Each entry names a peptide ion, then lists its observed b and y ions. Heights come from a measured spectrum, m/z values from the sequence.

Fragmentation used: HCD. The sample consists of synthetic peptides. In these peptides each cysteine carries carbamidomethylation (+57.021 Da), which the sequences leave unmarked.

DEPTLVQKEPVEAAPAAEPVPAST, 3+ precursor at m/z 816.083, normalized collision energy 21
120.066 7 y1
207.098 11 y2
375.187 100 y4
571.309 8 y6
655.330 9 b6
683.348 8 b12^2+
718.867 25 b13^2+
754.386 51 b14^2+
783.388 5 b7
802.912 6 b15^2+
838.430 6 b16^2+
873.949 10 b17^2+
938.470 32 b18^2+
939.478 30 y10
986.997 7 b19^2+
1036.531 38 b20^2+
1040.526 6 b9
1120.576 4 b22^2+
1164.092 8 b23^2+
1507.764 7 b14

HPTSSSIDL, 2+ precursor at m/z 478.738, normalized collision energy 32
132.102 100 y1
235.119 82 b2
247.129 61 y2
413.190 5 b8^2+
423.199 6 b4
597.263 47 b6
710.347 10 b7
825.374 28 b8

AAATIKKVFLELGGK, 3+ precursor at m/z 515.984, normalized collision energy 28
143.081 58 b2
147.113 6 y1
204.134 5 y2
214.119 15 b3
261.156 13 y3
308.687 1 y6^2+
315.166 8 b4
342.724 1 b7^2+
374.240 17 y4
382.221 7 y7^2+
392.258 7 b8^2+
428.250 2 b5
431.755 3 y8^2+
465.792 5 b9^2+
495.803 7 y9^2+
503.282 22 y5
522.334 2 b10^2+
556.345 1 b6
559.850 23 y10^2+
586.856 2 b11^2+
643.398 1 b12^2+
666.916 43 y12^2+
671.908 1 b13^2+
684.440 6 b7
700.419 3 b14^2+
702.435 100 y13^2+
737.953 24 y14^2+
763.435 19 y7
783.509 3 b8
862.503 8 y8
930.577 1 b9
990.598 7 y9
1118.693 2 y10

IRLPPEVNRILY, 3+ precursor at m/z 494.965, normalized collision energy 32
182.081 38 y1
192.142 3 b3^2+
240.668 15 b4^2+
270.192 14 b2
289.195 5 b5^2+
295.165 8 y2
353.716 4 b6^2+
383.277 61 b3
480.329 9 b4
502.282 1 y8^2+
538.322 100 b9^2+
550.809 2 y9^2+
564.350 6 y4
594.864 47 b10^2+
651.406 47 b11^2+
678.393 56 y5
685.401 1 y11^2+
706.425 53 b6
777.462 36 y6
805.493 3 b7
906.504 11 y7
919.536 3 b8
1003.557 5 y8

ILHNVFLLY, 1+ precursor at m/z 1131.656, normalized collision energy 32
364.234 66 b3
478.277 84 b4
577.346 88 b5
724.414 100 b6
837.498 63 b7
905.488 7 y7
950.582 20 b8

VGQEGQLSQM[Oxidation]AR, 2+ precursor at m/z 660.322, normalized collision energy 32
157.097 18 b2
175.119 17 y1
246.156 12 y2
285.156 41 b3
393.191 14 y3
414.198 24 b4
471.220 8 b5
518.248 5 y9^2+
521.250 25 y4
582.277 18 y10^2+
599.278 13 b6
608.282 100 y5
610.788 18 y11^2+
712.362 8 b7
721.366 64 y6
799.394 8 b8
849.425 19 y7
906.446 87 y8
1035.489 48 y9
1220.569 6 y11

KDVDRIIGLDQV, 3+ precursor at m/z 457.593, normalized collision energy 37
118.086 100 y1
244.129 18 b2
307.666 26 b5^2+
343.198 7 b3
364.208 20 b6^2+
420.751 19 b7^2+
449.261 45 b8^2+
505.803 16 b9^2+
563.317 30 b10^2+
614.326 36 b5
727.410 31 b6
840.494 18 b7
897.515 69 b8
1010.599 10 b9
1125.626 38 b10